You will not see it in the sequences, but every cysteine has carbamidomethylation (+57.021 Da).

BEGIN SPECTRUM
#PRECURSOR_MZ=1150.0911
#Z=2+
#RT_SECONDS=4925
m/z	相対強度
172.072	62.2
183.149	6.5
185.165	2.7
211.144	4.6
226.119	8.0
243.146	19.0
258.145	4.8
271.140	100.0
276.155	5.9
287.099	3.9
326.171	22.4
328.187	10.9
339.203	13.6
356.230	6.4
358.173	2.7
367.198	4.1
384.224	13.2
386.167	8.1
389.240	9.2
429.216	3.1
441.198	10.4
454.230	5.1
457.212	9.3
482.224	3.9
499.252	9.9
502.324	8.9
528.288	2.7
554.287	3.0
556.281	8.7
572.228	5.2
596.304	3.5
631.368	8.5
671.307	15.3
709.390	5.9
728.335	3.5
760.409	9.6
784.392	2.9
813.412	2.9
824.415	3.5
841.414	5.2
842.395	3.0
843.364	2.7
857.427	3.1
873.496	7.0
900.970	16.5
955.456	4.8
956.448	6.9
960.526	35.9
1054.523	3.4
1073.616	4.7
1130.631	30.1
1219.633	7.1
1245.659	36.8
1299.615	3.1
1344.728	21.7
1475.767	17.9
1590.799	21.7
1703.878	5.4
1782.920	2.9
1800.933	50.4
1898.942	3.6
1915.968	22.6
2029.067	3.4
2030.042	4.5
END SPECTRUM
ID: GNVIDPLDMVDGISLEELLEK
Certainty: 99%
Chemical formula: C100H167N23O36S
Monoisotopic mass: 2298.1665 Da
Species: Photorhabdus laumondii
Precursor neutral mass: 2298.168 Da
Ions assigned: y2 = 276.16, y3 = 389.24, y4 = 502.32, y5 = 631.37, y6 = 760.41, y7 = 873.50, y8 = 960.53, y9 = 1073.62, y10 = 1130.63, y11 = 1245.66, y12 = 1344.73, y13 = 1475.77, y14 = 1590.80, y15 = 1703.88, y16 = 1800.93, y16^2+ = 900.97, y17 = 1915.97, b2 = 172.07, b3 = 271.14, b4 = 384.22, b5 = 499.25, b6 = 596.30, b7 = 709.39, b8 = 824.42, b9 = 955.46, b10 = 1054.52, y2-H2O = 258.15, y16-H2O = 1782.92, y17-NH3 = 1898.94, b4-NH3 = 367.20, b5-NH3 = 482.22, a3 = 243.15, a4 = 356.23, PL-CO internal = 183.15, PL internal = 211.14, IDP internal = 326.17, VID internal = 328.19, DPLD internal = 441.20, PLDM internal = 457.21, PLDMV internal = 556.28, PLDMVD internal = 671.31

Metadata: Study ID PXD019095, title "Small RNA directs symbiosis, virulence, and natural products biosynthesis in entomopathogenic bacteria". The sample originates from Photorhabdus laumondii. Proteolysis: trypsin. These spectra were measured on Q Exactive.